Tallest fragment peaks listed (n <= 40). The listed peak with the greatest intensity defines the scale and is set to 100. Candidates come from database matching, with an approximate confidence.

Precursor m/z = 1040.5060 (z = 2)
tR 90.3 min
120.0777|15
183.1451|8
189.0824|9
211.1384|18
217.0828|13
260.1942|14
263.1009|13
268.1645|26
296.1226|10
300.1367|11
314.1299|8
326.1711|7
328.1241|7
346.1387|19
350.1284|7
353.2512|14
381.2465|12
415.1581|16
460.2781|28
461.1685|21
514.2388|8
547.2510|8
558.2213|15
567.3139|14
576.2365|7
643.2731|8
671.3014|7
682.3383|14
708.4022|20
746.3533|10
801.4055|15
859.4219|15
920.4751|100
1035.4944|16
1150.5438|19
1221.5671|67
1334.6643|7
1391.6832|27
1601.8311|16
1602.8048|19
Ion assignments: y2+ 260.1942, y4+ 460.2781, y6+ 708.4022, y8+ 920.4751, y9+ 1035.4944, y10+ 1150.5438, y11+ 1221.5671, y12+ 1334.6643, y13+ 1391.6832, y15+ 1601.8311, y15++ 801.4055, b2+ 217.0828, b5+ 576.2365, b8+ 859.4219, b3-H2O+ 346.1387, b4-H2O+ 461.1685, b5-H2O+ 558.2213, b6-H2O+ 671.3014, internal-PLG 268.1645, internal-DPL 326.1711, internal-PLGLAD 567.3139
Assignment: ESFDPLGLADDPDTFAELK, probability 0.99
PTMs: none
Elemental formula: C93H138N20O34
Precursor mass error: +13.9 ppm
Explained intensity: 69%
Bonds covered: 12 of 18
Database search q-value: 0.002
Observed mass: 2078.997 Da
Peptide ends: one end was not made by the enzyme
Order not fixed by the main ion series: E1-S2, F3-D4, P12-D13, T14-F15, A16-E17, L18-K19

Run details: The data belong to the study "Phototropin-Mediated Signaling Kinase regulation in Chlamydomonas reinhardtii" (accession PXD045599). The sample was prepared from Chlamydomonas reinhardtii. The protease used was trypsin. Instrument used: TripleTOF 5600.